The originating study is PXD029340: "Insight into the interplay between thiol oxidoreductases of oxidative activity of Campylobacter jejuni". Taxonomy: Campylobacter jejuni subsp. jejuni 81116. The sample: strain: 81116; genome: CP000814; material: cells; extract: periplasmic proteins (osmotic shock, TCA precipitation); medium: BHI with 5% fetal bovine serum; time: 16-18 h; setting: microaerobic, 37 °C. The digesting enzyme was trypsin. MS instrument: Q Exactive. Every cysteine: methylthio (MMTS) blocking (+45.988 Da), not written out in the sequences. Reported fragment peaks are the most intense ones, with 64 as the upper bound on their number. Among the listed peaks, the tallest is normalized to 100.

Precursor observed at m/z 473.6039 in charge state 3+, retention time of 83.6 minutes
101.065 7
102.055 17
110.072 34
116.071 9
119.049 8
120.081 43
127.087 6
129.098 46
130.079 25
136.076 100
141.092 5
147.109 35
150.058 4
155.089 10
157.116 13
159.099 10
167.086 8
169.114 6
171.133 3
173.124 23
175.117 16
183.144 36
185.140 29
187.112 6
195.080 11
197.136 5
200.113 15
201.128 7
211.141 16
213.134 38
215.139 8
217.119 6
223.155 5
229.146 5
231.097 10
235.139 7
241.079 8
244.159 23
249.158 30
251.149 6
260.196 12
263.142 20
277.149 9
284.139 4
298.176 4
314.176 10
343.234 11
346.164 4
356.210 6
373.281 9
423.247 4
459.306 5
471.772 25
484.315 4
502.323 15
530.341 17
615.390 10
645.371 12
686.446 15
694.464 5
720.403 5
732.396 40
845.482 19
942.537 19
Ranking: {"YLSLPLSDAGVKR": "99%"}
Mods: none; Formula: C64H107N17O19; Matched intensity: 30%; Bonds covered: 8 of 12; Neutral mass: 1417.790 Da
Matched peaks: 175.117 [y1]; 459.306 [y4]; 530.341 [y5]; 645.371 [y6]; 732.396 [y7]; 845.482 [y8]; 423.247 [y8++]; 942.537 [y9]; 471.772 [y9++]; 277.149 [b2]; 249.158 [a2]; 298.176 [internal SLP]; 136.076 [imm Y]